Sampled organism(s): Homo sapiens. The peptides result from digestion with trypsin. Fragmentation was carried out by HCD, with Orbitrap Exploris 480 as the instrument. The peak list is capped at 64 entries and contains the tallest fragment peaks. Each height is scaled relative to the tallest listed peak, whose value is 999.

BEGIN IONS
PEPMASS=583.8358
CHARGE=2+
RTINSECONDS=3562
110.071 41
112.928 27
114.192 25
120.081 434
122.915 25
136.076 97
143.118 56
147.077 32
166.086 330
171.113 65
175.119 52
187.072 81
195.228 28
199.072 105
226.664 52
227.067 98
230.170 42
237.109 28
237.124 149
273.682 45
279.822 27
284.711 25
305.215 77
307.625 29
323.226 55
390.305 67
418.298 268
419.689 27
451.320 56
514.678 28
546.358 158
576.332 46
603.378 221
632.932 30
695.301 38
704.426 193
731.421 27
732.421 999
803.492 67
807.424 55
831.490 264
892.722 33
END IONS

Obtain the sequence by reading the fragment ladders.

The precursor ion (m/z 583.8358, charge 2+) has a neutral mass of 1165.657 Da.

Reading from the N-terminal end, the b series starts at a proton (1.007):
b1 418.298: +417.291 = L/I with the terminal +304.21
b2 546.358: +128.060 = Q
b3 603.378: +57.020 = G
b4 732.421: +129.043 = E
b5 831.490: +99.069 = V
Last b ion to whole peptide (MH+, less water): 317.16 = an open gap

These singly charged ions give only part of the sequence: [TMTpro]-LQGEV[317.16 Da]. I and L are not distinguished.

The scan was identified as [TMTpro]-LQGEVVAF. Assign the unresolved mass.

317.16 Da is VAF, whose residues add up to 317.174.
Whole peptide: calculated 1165.667 Da, measured 1165.657.

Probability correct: 0.99
What each peak is: 120.08 [Imm-F], 143.12 [int VA-CO], 166.09 [y1], 171.11 [int VA], 187.07 [int GE], 237.12 [y2], 305.22 [cleaved tag], 390.31 [a1], 418.30 [b1], 546.36 [b2], 603.38 [b3], 704.43 [a4], 732.42 [b4], 803.49 [a5], 831.49 [b5]